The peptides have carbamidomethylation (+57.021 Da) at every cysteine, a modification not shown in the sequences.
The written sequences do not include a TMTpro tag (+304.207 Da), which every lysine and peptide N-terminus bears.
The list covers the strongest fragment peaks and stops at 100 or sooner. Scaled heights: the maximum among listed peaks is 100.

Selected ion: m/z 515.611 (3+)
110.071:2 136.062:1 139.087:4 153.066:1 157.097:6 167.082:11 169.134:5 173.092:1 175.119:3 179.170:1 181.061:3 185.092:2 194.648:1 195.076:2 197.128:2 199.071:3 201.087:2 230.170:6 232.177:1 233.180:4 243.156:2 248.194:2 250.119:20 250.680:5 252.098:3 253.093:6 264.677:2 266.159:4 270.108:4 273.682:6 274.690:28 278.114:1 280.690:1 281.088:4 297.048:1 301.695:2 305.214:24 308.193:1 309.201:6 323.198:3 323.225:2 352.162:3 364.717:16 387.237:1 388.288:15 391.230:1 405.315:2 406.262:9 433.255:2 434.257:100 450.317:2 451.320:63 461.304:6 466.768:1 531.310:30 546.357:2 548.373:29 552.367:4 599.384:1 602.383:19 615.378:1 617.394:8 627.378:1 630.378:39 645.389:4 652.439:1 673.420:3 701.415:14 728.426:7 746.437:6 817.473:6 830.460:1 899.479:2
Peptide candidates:
1. EPVAES[Phospho]PK (0.99)
Modifications: phosphorylation on S6 | Molecular formula: C53[13C]14H112N11[15N]4O23P
Peaks accounted for:
- y1, 451.320
- y2, 548.373
- y2^2, 274.690
- b1, 434.257
- b2, 531.310
- b3, 630.378
- b4, 701.415
- b5, 830.460
- y3-H3PO4, 617.394
- y3-H3PO4^2, 309.201
- y4-H3PO4, 746.437
- y5-H3PO4, 817.473
- b6-H3PO4, 899.479
- a1, 406.262
- a3, 602.383
- a4, 673.420
- PV-CO internal, 169.134
- AE-CO internal, 173.092
- PV internal, 197.128
- AE internal, 201.087
- ES[Phospho] internal, 297.048
- tag ion, 305.214

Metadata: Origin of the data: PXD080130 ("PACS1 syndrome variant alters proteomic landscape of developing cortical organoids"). Sample origin: Homo sapiens. Enzyme: trypsin. Spectra were acquired by HCD fragmentation; the instrument was Orbitrap Fusion Lumos.